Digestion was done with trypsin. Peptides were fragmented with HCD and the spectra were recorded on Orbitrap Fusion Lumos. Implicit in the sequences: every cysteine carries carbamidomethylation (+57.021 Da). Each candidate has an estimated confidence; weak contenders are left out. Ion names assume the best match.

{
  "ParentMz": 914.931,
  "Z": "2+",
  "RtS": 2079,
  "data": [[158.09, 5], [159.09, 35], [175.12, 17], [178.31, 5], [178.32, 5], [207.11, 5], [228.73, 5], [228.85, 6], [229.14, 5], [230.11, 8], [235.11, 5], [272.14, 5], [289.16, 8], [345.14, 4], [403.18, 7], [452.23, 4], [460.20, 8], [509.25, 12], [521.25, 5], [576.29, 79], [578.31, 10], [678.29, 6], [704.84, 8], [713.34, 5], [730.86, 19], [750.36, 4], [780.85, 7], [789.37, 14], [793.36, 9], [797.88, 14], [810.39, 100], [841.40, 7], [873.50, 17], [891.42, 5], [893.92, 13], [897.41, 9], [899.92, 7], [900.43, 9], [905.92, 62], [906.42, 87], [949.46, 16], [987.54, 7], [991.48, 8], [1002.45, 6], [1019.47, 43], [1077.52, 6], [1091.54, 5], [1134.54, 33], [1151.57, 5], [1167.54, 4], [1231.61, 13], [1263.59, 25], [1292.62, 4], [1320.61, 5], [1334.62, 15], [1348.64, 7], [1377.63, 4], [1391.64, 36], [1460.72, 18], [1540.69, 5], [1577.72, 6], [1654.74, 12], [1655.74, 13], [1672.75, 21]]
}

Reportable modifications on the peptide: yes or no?
Modifications to report: none.

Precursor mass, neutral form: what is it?
1827.847 Da, found by subtracting 1.00728 from the m/z and multiplying the difference by 2.

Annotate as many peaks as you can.
175.12 [y1+ +R], 289.16 [y3+ +GG], 452.23 [y4+ +Y], 509.25 [y5+ +G], 713.34 [y7+ +GF], 810.39 [y8+ +P], 1151.57 [y11+ +GQR], 576.29 [y11++], 704.84 [y14++ +GAE], 797.88 [y15++ +W], 841.40 [y16++ +S], 235.11 [b2+ +FS], 678.29 [b6+], 1019.47 [b9+ +GQR], 1320.61 [b12+ +PGF], 1377.63 [b13+ +G], 1540.69 [b14+ +Y], 1654.74 [b16+ +GG], 158.09 [y1-NH3+], 272.14 [y3-NH3+], 793.36 [y8-NH3+], 949.46 [y9-NH3+], 1077.52 [y10-NH3+], 1134.54 [y11-NH3+], 1263.59 [y12-NH3+], 1334.62 [y13-NH3+], 1391.64 [y14-NH3+], 1577.72 [y15-NH3+], 789.37 [y15-NH3++], 403.18 [b3-H2O+], 460.20 [b4-H2O+], 1002.45 [b9-NH3+], 207.11 [a2+], 991.48 [a9+], 1292.62 [a12+], 905.92 [precursor-H2O++], 906.42 [precursor-NH3++], 159.09 [Imm-W], 1655.74 [b16+ isotope]

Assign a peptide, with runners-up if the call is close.
1. FSWGAEGQRPGFGYGGR (secure)